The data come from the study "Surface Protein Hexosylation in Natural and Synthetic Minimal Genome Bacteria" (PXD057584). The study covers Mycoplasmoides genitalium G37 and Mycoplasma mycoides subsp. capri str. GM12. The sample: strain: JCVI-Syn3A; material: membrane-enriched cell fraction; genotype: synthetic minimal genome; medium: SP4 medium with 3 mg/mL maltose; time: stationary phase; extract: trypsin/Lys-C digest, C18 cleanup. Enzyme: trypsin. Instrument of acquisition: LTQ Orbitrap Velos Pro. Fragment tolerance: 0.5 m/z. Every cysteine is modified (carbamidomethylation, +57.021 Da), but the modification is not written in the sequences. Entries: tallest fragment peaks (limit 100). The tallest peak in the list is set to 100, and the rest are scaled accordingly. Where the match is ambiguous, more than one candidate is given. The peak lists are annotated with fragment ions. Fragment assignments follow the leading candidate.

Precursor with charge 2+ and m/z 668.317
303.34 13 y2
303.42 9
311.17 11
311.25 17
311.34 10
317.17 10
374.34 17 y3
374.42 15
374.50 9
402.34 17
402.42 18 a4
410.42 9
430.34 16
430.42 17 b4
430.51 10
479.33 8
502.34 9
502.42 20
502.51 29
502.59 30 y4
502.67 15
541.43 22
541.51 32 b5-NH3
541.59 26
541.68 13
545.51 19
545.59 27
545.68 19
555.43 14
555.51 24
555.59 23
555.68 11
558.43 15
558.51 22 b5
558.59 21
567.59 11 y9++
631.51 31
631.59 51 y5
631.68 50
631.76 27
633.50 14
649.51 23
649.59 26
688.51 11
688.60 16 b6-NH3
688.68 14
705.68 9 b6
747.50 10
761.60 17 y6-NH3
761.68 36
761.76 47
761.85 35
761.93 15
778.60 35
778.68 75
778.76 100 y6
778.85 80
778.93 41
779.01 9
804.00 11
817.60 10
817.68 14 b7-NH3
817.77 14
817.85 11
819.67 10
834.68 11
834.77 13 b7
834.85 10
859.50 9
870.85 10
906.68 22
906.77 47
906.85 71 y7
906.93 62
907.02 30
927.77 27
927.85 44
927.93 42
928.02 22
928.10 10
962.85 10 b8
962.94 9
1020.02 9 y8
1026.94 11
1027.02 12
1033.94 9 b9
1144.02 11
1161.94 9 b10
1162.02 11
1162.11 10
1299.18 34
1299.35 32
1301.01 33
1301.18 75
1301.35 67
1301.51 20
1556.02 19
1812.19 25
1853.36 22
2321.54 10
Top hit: SDNLQFEQAQR (highly likely, 90%)
PTMs: none; Share of listed intensity explained: 21%; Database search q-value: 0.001; Protein match: UvrABC system protein C (uvrC, Q6MTU8); Residues: 208-218; Precursor neutral mass: 1334.619 Da; Cleavage: one end was not made by the enzyme; Order not shown by the fragments: S1-D2